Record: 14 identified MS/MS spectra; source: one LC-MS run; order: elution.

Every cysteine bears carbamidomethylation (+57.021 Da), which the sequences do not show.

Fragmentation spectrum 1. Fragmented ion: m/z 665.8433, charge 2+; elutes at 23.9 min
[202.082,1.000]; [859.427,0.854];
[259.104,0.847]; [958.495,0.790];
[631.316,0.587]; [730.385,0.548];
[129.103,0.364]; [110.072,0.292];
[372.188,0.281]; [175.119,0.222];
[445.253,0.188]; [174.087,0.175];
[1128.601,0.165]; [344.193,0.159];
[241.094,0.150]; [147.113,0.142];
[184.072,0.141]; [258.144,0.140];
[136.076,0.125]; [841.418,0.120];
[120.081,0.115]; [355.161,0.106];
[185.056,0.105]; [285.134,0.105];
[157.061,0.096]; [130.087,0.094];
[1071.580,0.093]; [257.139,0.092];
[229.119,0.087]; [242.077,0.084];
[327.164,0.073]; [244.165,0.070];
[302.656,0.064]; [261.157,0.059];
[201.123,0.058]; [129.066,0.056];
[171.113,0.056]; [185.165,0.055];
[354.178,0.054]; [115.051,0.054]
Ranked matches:
  NSGLVEVGENGVR via the M+1 peak [99%]
Chemical formula: C54H92N18O21; Monoisotopic mass: 1328.6684 Da; From protein: Enhancer of zeste 1 ENX 2 (EmuJ_000439300, A0A068Y238)
Assigned peaks:
| m/z | ion |
|---|---|
| 202.082 | b2 |
| 859.427 | y8 |
| 259.104 | b3 |
| 958.495 | y9 |
| 631.316 | y6 |
| 730.385 | y7 |
| 372.188 | b4 |
| 175.119 | y1 |
| 445.253 | y4 |
| 174.087 | a2 |
| 1128.601 | y11 |
| 344.193 | a4 |
| 241.094 | b3-H2O |
| 184.072 | b2-H2O |
| 258.144 | int. SGL |
| 841.418 | y8-H2O |
| 355.161 | b4-NH3 |
| 185.056 | b2-NH3 |
| 1071.580 | y10 |
| 229.119 | int. VE |
| 242.077 | b3-NH3 |
| 201.123 | int. VE-CO |
| 171.113 | int. GL |
| 354.178 | b4-H2O |

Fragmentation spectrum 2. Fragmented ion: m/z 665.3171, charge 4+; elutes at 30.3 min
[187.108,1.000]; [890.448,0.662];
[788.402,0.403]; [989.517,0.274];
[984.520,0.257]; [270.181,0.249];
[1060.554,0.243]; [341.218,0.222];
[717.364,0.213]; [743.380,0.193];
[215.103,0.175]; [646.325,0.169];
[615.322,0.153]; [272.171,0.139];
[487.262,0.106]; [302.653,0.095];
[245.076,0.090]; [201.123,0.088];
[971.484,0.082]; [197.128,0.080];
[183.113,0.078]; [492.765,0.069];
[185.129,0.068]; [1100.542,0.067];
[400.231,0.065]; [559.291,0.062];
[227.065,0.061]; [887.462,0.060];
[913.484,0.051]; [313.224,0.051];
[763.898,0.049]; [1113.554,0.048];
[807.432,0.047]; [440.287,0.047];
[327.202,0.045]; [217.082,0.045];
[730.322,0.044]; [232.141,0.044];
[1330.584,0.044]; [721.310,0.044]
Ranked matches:
  DVEDEEDWIREKEPVAASNNVGR via the M+1 peak [99%]
Chemical formula: C111H173N33O43; Monoisotopic mass: 2656.2365 Da; From protein: Spectrin alpha actinin (EmuJ_000151600, A0A087VZH0)
Assigned peaks:
| m/z | ion |
|---|---|
| 187.108 | a2 |
| 788.402 | y8 |
| 984.520 | y10 |
| 717.364 | y7 |
| 215.103 | b2 |
| 646.325 | y6 |
| 245.076 | int. ED |
| 197.128 | int. PV |
| 492.765 | y10²⁺ |
| 559.291 | y5 |
| 227.065 | int. ED-H2O |
| 887.462 | y9 |
| 913.484 | y16²⁺ |
| 763.898 | y14²⁺ |
| 1113.554 | y11 |
| 217.082 | int. ED-CO |
| 232.141 | y2 |

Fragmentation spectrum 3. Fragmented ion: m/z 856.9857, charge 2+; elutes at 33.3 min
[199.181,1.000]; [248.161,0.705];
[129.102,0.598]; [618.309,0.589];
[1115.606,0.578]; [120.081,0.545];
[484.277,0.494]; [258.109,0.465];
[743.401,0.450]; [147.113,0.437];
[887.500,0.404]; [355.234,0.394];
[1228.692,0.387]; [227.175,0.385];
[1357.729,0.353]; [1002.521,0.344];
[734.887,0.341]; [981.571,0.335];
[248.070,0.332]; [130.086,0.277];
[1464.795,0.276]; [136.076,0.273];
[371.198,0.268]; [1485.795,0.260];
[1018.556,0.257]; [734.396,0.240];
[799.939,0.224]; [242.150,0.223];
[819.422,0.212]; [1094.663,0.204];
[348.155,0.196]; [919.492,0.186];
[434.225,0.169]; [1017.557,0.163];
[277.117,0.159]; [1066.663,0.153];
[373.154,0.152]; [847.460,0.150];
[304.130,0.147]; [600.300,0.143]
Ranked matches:
  IIQEIIDRLPSGETK via the M+1 peak [99%]
Chemical formula: C75H130N20O25; Monoisotopic mass: 1710.9516 Da; From protein: Dystrophins A:C:F:G:H (EmuJ_000067800, A0A087VXD5)
Assigned peaks:
| m/z | ion |
|---|---|
| 199.181 | a2 |
| 248.161 | y2 |
| 129.102 | y1-H2O |
| 618.309 | y6 |
| 1115.606 | y10 |
| 484.277 | b4 |
| 258.109 | int. QE |
| 743.401 | y13²⁺ |
| 147.113 | y1 |
| 887.500 | y8 |
| 355.234 | b3 |
| 1228.692 | y11 |
| 227.175 | b2 |
| 1357.729 | y12 |
| 1002.521 | y9 |
| 734.887 | y13-NH3²⁺ |
| 981.571 | b8 |
| 130.086 | y1-NH3 |
| 1464.795 | b13 |
| 1485.795 | y13 |
| 734.396 | y13-H2O²⁺ |
| 799.939 | y14²⁺ |
| 242.150 | int. IQ |
| 1094.663 | b9 |
| 434.225 | y4 |
| 1066.663 | a9 |
| 600.300 | y6-H2O |

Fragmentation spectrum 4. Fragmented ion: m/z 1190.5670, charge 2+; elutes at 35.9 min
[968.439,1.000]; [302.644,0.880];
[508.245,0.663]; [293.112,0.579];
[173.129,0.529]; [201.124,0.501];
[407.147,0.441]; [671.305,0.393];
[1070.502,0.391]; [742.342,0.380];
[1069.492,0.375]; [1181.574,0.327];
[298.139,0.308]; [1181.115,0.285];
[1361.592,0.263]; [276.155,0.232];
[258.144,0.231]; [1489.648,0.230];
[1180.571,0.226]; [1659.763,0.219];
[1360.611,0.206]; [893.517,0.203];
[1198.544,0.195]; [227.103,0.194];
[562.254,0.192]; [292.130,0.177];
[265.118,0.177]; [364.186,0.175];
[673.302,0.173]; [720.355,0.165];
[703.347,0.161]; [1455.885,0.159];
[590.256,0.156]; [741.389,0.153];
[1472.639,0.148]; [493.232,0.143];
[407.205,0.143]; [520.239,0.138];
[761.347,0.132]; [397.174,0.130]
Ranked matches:
  TVYENLGLQYQ(deam)TPEAYTMEK via the M+1 peak [90%]
Chemical formula: C106H159N23O37S; Monoisotopic mass: 2378.0988 Da; From protein: Non lysosomal glucosylceramidase (EmuJ_000876700, A0A068YFZ6)
Assigned peaks:
| m/z | ion |
|---|---|
| 968.439 | y8 |
| 508.245 | y4 |
| 293.112 | int. YE |
| 173.129 | a2 |
| 201.124 | b2 |
| 671.305 | y5 |
| 1070.502 | y9 iso1 |
| 742.342 | y6 |
| 1069.492 | y9 |
| 1181.574 | b10 |
| 298.139 | int. PEA |
| 1361.592 | y11 |
| 276.155 | y2 |
| 258.144 | y2-H2O |
| 1489.648 | y12 |
| 1659.763 | y14 |
| 1198.544 | y10 |
| 227.103 | int. PE |
| 562.254 | int. PEAYT |
| 292.130 | int. QY |
| 265.118 | int. YT |
| 364.186 | b3 |
| 720.355 | b6 |
| 1472.639 | y12-NH3 |
| 493.232 | b4 |
| 520.239 | int. YENL |

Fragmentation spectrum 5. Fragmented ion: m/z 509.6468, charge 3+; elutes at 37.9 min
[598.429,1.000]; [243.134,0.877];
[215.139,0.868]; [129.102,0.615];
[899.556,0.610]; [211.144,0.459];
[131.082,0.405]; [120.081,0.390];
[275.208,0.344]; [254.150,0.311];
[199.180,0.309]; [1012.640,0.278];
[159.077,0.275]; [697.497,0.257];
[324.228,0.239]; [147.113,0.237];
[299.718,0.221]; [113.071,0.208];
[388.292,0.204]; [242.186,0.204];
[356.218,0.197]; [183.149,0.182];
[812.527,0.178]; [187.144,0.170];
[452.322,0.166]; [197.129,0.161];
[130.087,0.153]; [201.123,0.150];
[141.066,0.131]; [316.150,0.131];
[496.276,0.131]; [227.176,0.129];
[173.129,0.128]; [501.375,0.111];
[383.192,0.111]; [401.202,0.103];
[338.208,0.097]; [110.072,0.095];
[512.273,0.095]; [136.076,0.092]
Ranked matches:
  GTIEILSDVPLIKK via the M+1 peak [99%]
Chemical formula: C70H124N16O21; Monoisotopic mass: 1524.9127 Da; From protein: 60S acidic ribosomal protein P0 (A0A068Y9A4)
Assigned peaks:
| m/z | ion |
|---|---|
| 598.429 | y5 |
| 243.134 | int. IE |
| 215.139 | int. TI |
| 129.102 | y1-H2O |
| 899.556 | y8 |
| 211.144 | int. PL |
| 131.082 | a2 |
| 275.208 | y2 |
| 254.150 | b3-H2O |
| 199.180 | int. IL-CO |
| 1012.640 | y9 |
| 159.077 | b2 |
| 697.497 | y6 |
| 324.228 | int. PLI |
| 147.113 | y1 |
| 299.718 | y5²⁺ |
| 388.292 | y3 |
| 242.186 | int. IK |
| 356.218 | int. IEI |
| 183.149 | int. PL-CO |
| 812.527 | y7 |
| 187.144 | int. TI-CO |
| 452.322 | int. PLIK |
| 197.129 | int. VP |
| 130.087 | y1-NH3 |
| 201.123 | int. LS |
| 141.066 | b2-H2O |
| 316.150 | int. LSD |
| 496.276 | b5-H2O |
| 227.176 | int. IL |
| 173.129 | int. LS-CO |
| 501.375 | y4 |
| 383.192 | b4-H2O |
| 401.202 | b4 |
| 338.208 | int. IEI-H2O |

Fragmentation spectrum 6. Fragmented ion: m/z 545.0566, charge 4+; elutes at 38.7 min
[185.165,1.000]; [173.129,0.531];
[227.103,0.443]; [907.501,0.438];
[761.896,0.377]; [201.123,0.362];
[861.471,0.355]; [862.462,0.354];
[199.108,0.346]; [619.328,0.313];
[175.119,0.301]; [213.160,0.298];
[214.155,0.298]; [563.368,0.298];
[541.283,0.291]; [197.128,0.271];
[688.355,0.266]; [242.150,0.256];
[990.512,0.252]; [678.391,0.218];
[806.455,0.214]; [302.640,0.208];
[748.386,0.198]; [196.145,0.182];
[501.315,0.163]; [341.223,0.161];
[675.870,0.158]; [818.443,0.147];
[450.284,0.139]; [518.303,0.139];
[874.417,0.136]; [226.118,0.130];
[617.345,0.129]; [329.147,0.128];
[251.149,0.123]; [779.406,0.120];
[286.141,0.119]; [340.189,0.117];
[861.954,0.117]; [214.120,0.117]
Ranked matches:
  VIQLSLGDLSDKTQDIFRK via the M+1 peak [99%]
Chemical formula: C96H162N26O31; Monoisotopic mass: 2175.1899 Da; From protein: Small ribosomal subunit protein eS1 (EmuJ_001011600, A0A068YJF4)
Assigned peaks:
| m/z | ion |
|---|---|
| 185.165 | a2 |
| 907.501 | y7 |
| 761.896 | y13²⁺ |
| 862.462 | y15²⁺ iso1 |
| 619.328 | y10²⁺ |
| 213.160 | b2 |
| 563.368 | y4 |
| 678.391 | y5 |
| 806.455 | y6 |
| 341.223 | b3 |
| 675.870 | y11²⁺ |
| 818.443 | y14²⁺ |
| 450.284 | y3 |
| 518.303 | y8²⁺ |
| 286.141 | int. LGD |
| 861.954 | y15²⁺ |

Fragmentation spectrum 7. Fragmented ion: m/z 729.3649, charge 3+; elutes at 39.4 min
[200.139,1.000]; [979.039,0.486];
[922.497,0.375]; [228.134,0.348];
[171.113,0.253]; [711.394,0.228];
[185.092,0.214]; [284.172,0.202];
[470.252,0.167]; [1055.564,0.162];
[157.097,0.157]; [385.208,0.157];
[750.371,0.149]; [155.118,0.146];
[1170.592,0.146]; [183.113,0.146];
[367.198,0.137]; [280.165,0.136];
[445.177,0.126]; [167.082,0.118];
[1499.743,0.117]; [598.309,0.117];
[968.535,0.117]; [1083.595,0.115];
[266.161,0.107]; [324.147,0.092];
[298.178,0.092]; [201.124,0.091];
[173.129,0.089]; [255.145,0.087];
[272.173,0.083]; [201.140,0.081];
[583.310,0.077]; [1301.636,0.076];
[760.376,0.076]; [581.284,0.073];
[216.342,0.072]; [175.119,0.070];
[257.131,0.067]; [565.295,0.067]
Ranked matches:
  IGMPSLSPTMDSGSIIQWHK via the M+1 peak [99%]
Chemical formula: C96H153N25O29S2; Monoisotopic mass: 2184.0707 Da; From protein: Dihydrolipoamide acetyltransferase component of pyruvate dehydrogenase complex (A0A068Y5U3)
Assigned peaks:
| m/z | ion |
|---|---|
| 171.113 | b2 |
| 711.394 | y5 |
| 284.172 | y2 |
| 470.252 | y3 |
| 1055.564 | y9 |
| 385.208 | int. PSLS |
| 750.371 | y13²⁺ |
| 1170.592 | y10 |
| 280.165 | int. PSL-H2O |
| 445.177 | int. PTMD |
| 1499.743 | y13 |
| 598.309 | y4 |
| 968.535 | y8 |
| 266.161 | y2-H2O |
| 298.178 | int. PSL |
| 583.310 | int. PSLSPT |
| 1301.636 | y11 |
| 581.284 | y4-NH3 |

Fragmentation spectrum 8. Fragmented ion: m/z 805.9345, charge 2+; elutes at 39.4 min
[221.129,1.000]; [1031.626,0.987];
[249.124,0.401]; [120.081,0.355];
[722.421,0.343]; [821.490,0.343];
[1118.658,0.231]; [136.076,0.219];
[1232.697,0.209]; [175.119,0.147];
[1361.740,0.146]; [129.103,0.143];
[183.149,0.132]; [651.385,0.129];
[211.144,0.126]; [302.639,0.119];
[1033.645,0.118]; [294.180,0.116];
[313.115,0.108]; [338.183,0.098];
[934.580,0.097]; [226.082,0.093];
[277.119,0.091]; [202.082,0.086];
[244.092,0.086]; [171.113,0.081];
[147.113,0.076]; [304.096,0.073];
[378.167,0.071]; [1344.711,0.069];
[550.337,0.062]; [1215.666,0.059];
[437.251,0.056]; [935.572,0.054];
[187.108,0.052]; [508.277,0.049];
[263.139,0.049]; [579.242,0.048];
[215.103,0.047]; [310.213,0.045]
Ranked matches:
  TFENSPIVATLVYR via the M+1 peak [99%]
Chemical formula: C74H116N18O22; Monoisotopic mass: 1608.8512 Da; From protein: Lipase maturation factor (EmuJ_000995800, A0A068YFY9)
Assigned peaks:
| m/z | ion |
|---|---|
| 221.129 | a2 |
| 1031.626 | y9 |
| 249.124 | b2 |
| 120.081 | imm(F) |
| 722.421 | y6 |
| 821.490 | y7 |
| 1118.658 | y10 |
| 136.076 | imm(Y) |
| 1232.697 | y11 |
| 175.119 | y1 |
| 1361.740 | y12 |
| 183.149 | int. PI-CO |
| 651.385 | y5 |
| 211.144 | int. PI |
| 338.183 | y2 |
| 934.580 | y8 |
| 226.082 | int. EN-H2O |
| 277.119 | int. FE |
| 202.082 | int. NS |
| 244.092 | int. EN |
| 171.113 | int. VA |
| 378.167 | b3 |
| 1344.711 | y12-NH3 |
| 550.337 | y4 |
| 1215.666 | y11-NH3 |
| 437.251 | y3 |
| 263.139 | int. VY |
| 579.242 | b5 |
| 310.213 | int. PIV |

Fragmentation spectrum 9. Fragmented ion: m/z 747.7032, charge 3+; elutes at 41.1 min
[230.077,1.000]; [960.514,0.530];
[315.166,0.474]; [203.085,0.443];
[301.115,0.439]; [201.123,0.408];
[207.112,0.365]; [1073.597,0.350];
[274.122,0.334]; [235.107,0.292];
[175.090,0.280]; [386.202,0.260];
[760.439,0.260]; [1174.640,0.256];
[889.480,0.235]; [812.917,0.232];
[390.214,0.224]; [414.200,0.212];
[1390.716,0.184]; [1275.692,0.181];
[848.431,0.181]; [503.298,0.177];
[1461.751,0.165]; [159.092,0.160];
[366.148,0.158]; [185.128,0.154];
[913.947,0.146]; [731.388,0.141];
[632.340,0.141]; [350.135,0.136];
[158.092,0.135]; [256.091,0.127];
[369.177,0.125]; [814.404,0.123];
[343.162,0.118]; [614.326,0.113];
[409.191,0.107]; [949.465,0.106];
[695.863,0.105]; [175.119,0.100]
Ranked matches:
  GGDIAMAYADTTLAEKELGWK via the M+1 peak [99%]
Chemical formula: C99H154N24O33S; Monoisotopic mass: 2239.0831 Da; From protein: UDP-glucose 4-epimerase (EmuJ_000984800, A0A068YIL7)
Assigned peaks:
| m/z | ion |
|---|---|
| 230.077 | b3 |
| 960.514 | y8 |
| 315.166 | a4 |
| 203.085 | int. AM |
| 207.112 | int. AY-CO |
| 1073.597 | y9 |
| 274.122 | int. AMA |
| 235.107 | int. AY |
| 175.090 | int. AM-CO |
| 386.202 | a5 |
| 760.439 | y6 |
| 1174.640 | y10 |
| 889.480 | y7 |
| 812.917 | y14²⁺ |
| 390.214 | y3 |
| 414.200 | b5 |
| 1390.716 | y12 |
| 1275.692 | y11 |
| 848.431 | y15²⁺ |
| 503.298 | y4 |
| 1461.751 | y13 |
| 159.092 | imm(W) |
| 366.148 | int. MAY |
| 185.128 | int. IA |
| 913.947 | y16²⁺ |
| 731.388 | y13²⁺ |
| 632.340 | y5 |
| 350.135 | int. YAD |
| 343.162 | b4 |
| 614.326 | y5-H2O |
| 949.465 | y17²⁺ |
| 695.863 | y12²⁺ |

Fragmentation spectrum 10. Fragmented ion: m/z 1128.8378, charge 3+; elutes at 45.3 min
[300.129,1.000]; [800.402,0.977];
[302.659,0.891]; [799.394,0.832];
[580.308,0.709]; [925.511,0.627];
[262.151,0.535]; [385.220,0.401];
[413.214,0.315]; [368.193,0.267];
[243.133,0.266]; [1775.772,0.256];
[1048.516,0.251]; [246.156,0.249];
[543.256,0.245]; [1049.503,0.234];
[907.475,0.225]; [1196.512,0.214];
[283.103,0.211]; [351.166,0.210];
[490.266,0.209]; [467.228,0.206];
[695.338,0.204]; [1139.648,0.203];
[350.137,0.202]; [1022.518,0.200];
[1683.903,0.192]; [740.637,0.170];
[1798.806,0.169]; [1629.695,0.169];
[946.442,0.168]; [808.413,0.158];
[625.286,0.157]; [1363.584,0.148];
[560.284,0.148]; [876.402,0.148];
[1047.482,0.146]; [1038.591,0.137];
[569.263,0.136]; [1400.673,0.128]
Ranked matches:
  ANNIFVSSSYDATTHFETTCDDVLDIYER via the M+1 peak [90%]
Chemical formula: C146H215N37O54S; Monoisotopic mass: 3382.4936 Da; From protein: Rab GDP dissociation inhibitor (EmuJ_000767200, A0A068YD19)
Assigned peaks:
| m/z | ion |
|---|---|
| 300.129 | b3 |
| 580.308 | y4 |
| 385.220 | a4 |
| 413.214 | b4 |
| 1775.772 | y14 |
| 543.256 | b5-NH3 |
| 907.475 | y7 |
| 283.103 | b3-NH3 |
| 467.228 | y3 |
| 695.338 | y5 |
| 350.137 | int. YDA |
| 1022.518 | y8 |
| 808.413 | y6 |
| 560.284 | b5 |

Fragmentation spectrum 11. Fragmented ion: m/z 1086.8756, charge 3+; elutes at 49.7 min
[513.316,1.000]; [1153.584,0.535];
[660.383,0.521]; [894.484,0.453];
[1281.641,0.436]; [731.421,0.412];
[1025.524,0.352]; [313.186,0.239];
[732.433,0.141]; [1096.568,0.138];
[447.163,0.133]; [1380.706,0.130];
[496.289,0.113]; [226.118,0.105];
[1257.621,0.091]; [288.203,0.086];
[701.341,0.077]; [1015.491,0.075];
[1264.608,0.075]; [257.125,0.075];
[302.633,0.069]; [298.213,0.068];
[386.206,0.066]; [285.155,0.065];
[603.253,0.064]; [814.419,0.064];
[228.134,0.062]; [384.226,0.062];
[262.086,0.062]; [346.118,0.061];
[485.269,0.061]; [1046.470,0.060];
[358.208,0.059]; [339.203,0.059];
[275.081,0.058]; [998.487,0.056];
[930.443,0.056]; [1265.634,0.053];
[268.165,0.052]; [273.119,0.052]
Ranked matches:
  AQLATDTLNSLEGVTCNAVQGAM(ox)YAFPQIR via the M+3 peak [85%]
Chemical formula: C139H223N39O47S2; Monoisotopic mass: 3254.5700 Da; From protein: alanine transaminase (EmuJ_000317500, A0A068XV98)
Assigned peaks:
| m/z | ion |
|---|---|
| 513.316 | y4 |
| 660.383 | y5 |
| 894.484 | y7 |
| 731.421 | y6 |
| 313.186 | b3 |
| 447.163 | int. TCNA |
| 496.289 | y4-NH3 |
| 226.118 | int. PQ |
| 1257.621 | b12 |
| 288.203 | y2 |
| 701.341 | b7 |
| 1015.491 | b10 |
| 257.125 | int. QGA |
| 285.155 | int. NAV |
| 814.419 | b8 |
| 228.134 | int. LN |
| 384.226 | b4 |
| 262.086 | int. TC |
| 346.118 | int. CNA |
| 485.269 | b5 |
| 339.203 | int. PQI |
| 275.081 | int. CN |
| 998.487 | b10-NH3 |

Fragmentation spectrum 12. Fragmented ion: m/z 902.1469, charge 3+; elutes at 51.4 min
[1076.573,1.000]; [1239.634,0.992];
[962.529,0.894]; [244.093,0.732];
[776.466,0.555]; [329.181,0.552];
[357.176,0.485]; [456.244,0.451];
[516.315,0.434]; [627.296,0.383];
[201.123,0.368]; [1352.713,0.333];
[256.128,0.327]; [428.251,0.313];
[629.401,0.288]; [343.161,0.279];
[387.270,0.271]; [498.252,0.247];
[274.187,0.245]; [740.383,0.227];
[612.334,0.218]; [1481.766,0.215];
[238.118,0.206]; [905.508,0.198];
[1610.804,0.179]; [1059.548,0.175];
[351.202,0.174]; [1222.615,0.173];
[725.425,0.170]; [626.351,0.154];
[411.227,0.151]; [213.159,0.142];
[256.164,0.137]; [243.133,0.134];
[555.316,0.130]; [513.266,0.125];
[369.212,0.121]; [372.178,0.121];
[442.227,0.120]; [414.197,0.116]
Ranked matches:
  GADIVVGLPASLEELYNGEFIEIVR via the M+1 peak [99%]
Chemical formula: C123H195N29O39; Monoisotopic mass: 2702.4167 Da; From protein: Dnaj protein subfamily b 1 (EmuJ_000256000, A0A087W2H1)
Assigned peaks:
| m/z | ion |
|---|---|
| 1076.573 | y9 |
| 1239.634 | y10 |
| 962.529 | y8 |
| 244.093 | b3 |
| 776.466 | y6 |
| 329.181 | a4 |
| 357.176 | b4 |
| 456.244 | b5 |
| 516.315 | y4 |
| 627.296 | int. PASLEE |
| 201.123 | int. SL |
| 1352.713 | y11 |
| 256.128 | int. PAS |
| 428.251 | a5 |
| 629.401 | y5 |
| 387.270 | y3 |
| 498.252 | int. PASLE |
| 274.187 | y2 |
| 612.334 | b7 |
| 1481.766 | y12 |
| 238.118 | int. PAS-H2O |
| 905.508 | y7 |
| 1610.804 | y13 |
| 1059.548 | y9-NH3 |
| 1222.615 | y10-NH3 |
| 725.425 | b8 |
| 213.159 | int. IV |
| 256.164 | int. VVG |
| 243.133 | int. LE |
| 555.316 | b6 |
| 369.212 | int. LPAS |
| 372.178 | int. LEE |

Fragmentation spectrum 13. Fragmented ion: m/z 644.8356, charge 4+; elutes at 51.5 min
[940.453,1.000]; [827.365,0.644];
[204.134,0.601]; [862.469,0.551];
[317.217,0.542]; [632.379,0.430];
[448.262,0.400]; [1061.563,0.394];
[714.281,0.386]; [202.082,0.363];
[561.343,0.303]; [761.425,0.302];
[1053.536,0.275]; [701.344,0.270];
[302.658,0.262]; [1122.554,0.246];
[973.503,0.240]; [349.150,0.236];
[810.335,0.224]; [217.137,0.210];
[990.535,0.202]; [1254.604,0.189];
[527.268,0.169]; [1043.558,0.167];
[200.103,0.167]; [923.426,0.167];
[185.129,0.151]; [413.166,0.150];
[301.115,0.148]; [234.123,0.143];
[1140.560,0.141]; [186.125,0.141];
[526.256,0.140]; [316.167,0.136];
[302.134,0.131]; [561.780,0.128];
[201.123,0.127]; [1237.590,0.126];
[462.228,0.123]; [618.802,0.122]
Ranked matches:
  NGEFHEILLSNFLAQTEALMLGK via the M+1 peak [99%]
Chemical formula: C116H183N29O35S; Monoisotopic mass: 2574.3152 Da; From protein: Glucose-6-phosphate isomerase (PGI, A7LKP5)
Assigned peaks:
| m/z | ion |
|---|---|
| 940.453 | b8 |
| 827.365 | b7 |
| 204.134 | y2 |
| 862.469 | y8 |
| 317.217 | y3 |
| 632.379 | y6 |
| 448.262 | y4 |
| 1061.563 | y10 |
| 714.281 | b6 |
| 202.082 | int. SN |
| 561.343 | y5 |
| 761.425 | y7 |
| 1053.536 | b9 |
| 701.344 | b12²⁺ |
| 1122.554 | b10-H2O |
| 973.503 | y9-NH3 |
| 349.150 | int. SNF |
| 810.335 | b7-NH3 |
| 990.535 | y9 |
| 1254.604 | b11 |
| 527.268 | b9²⁺ |
| 1043.558 | y10-H2O |
| 200.103 | int. AQ |
| 923.426 | b8-NH3 |
| 185.129 | int. LA |
| 301.115 | b3 |
| 1140.560 | b10 |
| 186.125 | y2-H2O |
| 316.167 | int. ALM |
| 302.134 | int. TEA |
| 561.780 | b10-H2O²⁺ |
| 201.123 | int. LS |
| 1237.590 | b11-NH3 |
| 618.802 | b11-H2O²⁺ |

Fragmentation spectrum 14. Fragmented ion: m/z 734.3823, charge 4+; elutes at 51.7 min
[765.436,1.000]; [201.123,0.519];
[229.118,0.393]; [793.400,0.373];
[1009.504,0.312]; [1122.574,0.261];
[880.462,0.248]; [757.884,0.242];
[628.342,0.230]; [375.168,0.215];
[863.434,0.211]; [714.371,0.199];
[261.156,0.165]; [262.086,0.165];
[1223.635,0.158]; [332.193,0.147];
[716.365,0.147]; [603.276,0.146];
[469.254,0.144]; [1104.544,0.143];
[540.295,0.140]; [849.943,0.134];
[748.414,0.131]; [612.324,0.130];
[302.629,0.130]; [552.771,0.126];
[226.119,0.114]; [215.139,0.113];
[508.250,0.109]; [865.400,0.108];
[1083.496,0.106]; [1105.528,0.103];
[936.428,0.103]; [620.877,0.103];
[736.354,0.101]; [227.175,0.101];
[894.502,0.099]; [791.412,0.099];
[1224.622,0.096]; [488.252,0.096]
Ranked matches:
  DLINM(ox)LFSTALLASGFTLEDPKAHANK via the M+1 peak [99%]
Chemical formula: C131H209N33O41S; Monoisotopic mass: 2932.5004 Da; From protein: Heat shock protein 90 (EmuJ_000008700, A0A087VWA8)
Assigned peaks:
| m/z | ion |
|---|---|
| 765.436 | y7 |
| 201.123 | a2 |
| 229.118 | b2 |
| 793.400 | y15²⁺ |
| 1009.504 | y9 |
| 880.462 | y8 |
| 757.884 | y14²⁺ |
| 628.342 | y18³⁺ |
| 375.168 | int. INM(ox) |
| 863.434 | b7 |
| 714.371 | y13²⁺ |
| 261.156 | y2 |
| 262.086 | int. NM(ox) |
| 1223.635 | y11 |
| 332.193 | y3 |
| 716.365 | b6 |
| 603.276 | b5 |
| 469.254 | y4 |
| 1104.544 | b10-H2O |
| 540.295 | y5 |
| 849.943 | y16²⁺ |
| 748.414 | y7-NH3 |
| 612.324 | y11²⁺ |
| 215.139 | int. TL |
| 1105.528 | b10-NH3 |
| 227.175 | int. LI |
| 1224.622 | b23-NH3²⁺ |
| 488.252 | int. LINM(ox) |

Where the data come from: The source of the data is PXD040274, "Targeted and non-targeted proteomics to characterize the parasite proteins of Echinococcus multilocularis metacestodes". Sample origin: Echinococcus multilocularis. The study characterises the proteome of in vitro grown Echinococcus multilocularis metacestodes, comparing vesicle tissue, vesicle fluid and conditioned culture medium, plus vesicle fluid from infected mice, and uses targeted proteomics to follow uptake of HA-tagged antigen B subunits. Sample conditions: material: metacestode vesicle tissue; method: nanoLC C18, Q Exactive, data-dependent label-free. The digest was prepared with trypsin. Tandem mass spectra were obtained by HCD.